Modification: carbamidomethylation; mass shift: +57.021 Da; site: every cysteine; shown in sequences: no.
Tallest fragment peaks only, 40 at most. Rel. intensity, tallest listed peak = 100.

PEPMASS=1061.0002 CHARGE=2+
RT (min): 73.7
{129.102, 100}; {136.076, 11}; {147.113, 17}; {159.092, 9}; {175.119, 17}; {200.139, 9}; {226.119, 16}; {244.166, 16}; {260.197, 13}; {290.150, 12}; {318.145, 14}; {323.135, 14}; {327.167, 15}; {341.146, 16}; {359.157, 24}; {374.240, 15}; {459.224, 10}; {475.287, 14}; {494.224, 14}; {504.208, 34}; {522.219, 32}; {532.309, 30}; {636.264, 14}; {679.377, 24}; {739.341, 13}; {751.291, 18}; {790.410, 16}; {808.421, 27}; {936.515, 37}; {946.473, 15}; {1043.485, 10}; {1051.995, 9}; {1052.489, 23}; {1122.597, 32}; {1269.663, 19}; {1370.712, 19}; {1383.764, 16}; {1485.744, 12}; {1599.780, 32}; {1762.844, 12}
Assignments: 129.102 [y1-H2O], 936.515 [y8], 504.208 [b4-H2O], 1122.597 [y9], 1599.780 [y13], 522.219 [b4], 532.309 [y5], 808.421 [y7], 359.157 [b3], 679.377 [y6], 1052.489 [p-NH3^2], 1370.712 [y11], 1269.663 [y10], 751.291 [b6], 147.113 [y1], 790.410 [y7-H2O], 341.146 [b3-H2O], 374.240 [y3], 475.287 [y4], 636.264 [b5], 494.224 [a4], 260.197 [y2], 1762.844 [y14], 1485.744 [y12], 136.076 [Imm-Y], 1051.995 [p-H2O^2], 159.092 [Imm-W]
Rank 1: DDKYNDTFWKEFGTNIK
Confidence: 0.99
Chemical formula: C97H137N23O31 | Theoretical neutral mass: 2119.9851 Da | Cleavages seen: 14 of 16 | Protein's organism: Homo sapiens | Neutral mass: 2119.986 Da

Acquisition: organism=Homo sapiens. These are HCD spectra.